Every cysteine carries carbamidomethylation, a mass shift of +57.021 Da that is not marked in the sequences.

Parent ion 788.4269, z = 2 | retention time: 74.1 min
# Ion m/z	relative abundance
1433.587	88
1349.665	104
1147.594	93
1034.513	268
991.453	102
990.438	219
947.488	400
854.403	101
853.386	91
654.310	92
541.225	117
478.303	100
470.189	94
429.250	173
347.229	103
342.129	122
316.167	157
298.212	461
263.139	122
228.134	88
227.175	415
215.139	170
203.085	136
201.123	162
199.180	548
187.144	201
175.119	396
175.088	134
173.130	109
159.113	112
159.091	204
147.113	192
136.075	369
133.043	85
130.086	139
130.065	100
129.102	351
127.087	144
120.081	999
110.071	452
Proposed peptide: IIAMLSPDEQALFK - 99%
Modifications: none | Theoretical neutral mass: 1574.8378 Da | Intensity explained: 63% | Bond coverage: 7 of 13 | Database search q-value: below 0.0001 | Protein match: Dynein axonemal heavy chain 2 (DNAH2, A0AC11BH83) | Location: 764-777 | Protein's organism: Ovis aries
What each peak is: 120.08 Imm-F, 129.10 y1-H2O, 130.09 y1-NH3, 147.11 y1, 173.13 LS-CO internal, 175.09 AM-CO internal, 199.18 a2, 201.12 LS internal, 203.09 AM internal, 227.18 b2, 298.21 b3, 316.17 IAM internal, 342.13 PDE internal, 429.25 b4, 470.19 PDEQ internal, 478.30 y4, 541.23 PDEQA internal, 654.31 PDEQAL internal, 947.49 y8, 1034.51 y9, 1147.59 y10, 1349.67 y12

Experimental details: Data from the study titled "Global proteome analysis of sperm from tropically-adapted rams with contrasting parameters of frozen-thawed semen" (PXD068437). Species of origin: Ovis aries. Sample details: strain: hair sheep. The protease here was trypsin. Instrument: Q Exactive Plus.